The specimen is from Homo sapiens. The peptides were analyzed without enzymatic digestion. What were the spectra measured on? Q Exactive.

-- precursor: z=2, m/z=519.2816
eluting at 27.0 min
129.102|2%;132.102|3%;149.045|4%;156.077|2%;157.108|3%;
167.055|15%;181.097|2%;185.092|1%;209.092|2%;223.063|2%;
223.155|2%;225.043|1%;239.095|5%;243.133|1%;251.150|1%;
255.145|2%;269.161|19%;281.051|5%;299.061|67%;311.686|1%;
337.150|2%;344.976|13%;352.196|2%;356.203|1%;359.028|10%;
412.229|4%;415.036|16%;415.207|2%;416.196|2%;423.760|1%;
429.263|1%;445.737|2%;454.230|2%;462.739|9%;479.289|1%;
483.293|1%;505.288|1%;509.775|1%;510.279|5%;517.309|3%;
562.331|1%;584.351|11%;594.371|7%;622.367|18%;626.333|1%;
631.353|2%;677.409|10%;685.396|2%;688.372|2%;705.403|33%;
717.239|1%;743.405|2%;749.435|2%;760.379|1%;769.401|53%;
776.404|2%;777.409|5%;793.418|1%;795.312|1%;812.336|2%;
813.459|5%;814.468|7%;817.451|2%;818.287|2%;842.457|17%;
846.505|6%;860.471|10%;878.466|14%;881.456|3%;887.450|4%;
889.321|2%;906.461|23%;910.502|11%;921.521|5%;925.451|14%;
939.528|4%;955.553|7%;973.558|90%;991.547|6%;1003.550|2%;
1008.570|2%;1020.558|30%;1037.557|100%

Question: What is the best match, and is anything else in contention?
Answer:
#1 RPASPLM[+15.9949]HI [99%]

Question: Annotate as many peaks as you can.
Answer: y1 = 132.10; y2 = 269.16; y3 = 416.20; y5 = 626.33; y8 = 881.46; b4 = 412.23; b5++ = 255.15; b6 = 622.37; b6++ = 311.69; b7 = 769.40; b8 = 906.46; y2-H2O = 251.15; y3-CH4SO = 352.20; y5-CH4SO = 562.33; y8-CH4SO = 817.45; b7-CH4SO = 705.40; b8-CH4SO = 842.46; a6 = 594.37; a8 = 878.47; parent-H2O++ = 510.28; parent = 1037.56

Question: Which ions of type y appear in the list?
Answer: y1, y2, y3, y5 and y8.

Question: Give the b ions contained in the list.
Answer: b4, b5, b6, b7 and b8.